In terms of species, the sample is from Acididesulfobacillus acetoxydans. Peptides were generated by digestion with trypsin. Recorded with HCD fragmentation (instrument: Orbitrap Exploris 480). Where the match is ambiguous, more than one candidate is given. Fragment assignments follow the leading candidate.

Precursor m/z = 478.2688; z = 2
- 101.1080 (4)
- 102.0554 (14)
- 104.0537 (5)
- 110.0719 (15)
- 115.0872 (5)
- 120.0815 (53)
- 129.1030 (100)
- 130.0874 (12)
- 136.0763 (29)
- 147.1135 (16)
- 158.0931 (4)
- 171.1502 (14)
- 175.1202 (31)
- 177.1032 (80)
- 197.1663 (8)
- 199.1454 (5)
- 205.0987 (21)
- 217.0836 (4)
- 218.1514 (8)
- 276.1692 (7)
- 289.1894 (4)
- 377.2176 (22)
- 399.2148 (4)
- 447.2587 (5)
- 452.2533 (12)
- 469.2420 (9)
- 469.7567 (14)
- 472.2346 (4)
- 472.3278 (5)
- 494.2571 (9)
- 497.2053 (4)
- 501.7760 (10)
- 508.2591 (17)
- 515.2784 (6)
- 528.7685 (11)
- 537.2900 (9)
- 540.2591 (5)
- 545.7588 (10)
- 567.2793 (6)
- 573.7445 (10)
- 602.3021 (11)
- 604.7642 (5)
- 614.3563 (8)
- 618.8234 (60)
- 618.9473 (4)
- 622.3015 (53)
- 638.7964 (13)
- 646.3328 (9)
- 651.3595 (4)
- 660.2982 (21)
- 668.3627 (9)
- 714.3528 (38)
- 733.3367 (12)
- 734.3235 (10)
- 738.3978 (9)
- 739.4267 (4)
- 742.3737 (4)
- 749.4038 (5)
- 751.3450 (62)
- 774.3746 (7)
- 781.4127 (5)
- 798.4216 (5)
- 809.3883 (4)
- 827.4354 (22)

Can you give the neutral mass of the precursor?
Taking the proton mass 1.00728 off the m/z and then multiplying by 2 gives 954.523 Da.

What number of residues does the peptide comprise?
Length: 8 residues.

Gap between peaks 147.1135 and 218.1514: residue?
Measured gap 71.0379 versus residue mass 71.0371: a match to alanine (A).

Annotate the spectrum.
- y1 +K, 147.1135
- y2 +A, 218.1514
- y3 +A, 289.1894
- y4 +Y, 452.2533
- y5 +D, 567.2793
- y6 +F, 714.3528
- y7 +I, 827.4354
- y1-H2O, 129.1030
- y1-NH3, 130.0874
- a1, 101.1080
- precursor-NH3(2+), 469.7567
- internal FDYA, 497.2053
- imm(F), 120.0815
- imm(Y), 136.0763

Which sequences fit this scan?
KIFDYAAK (prob. 0.99)
Probable co-eluting peptide: GFENMTTR [z=2] - y1 175.1202, b2 205.0987, y2 276.1692, y3 377.2176, y4 508.2591, y5 622.3015, y6 751.3450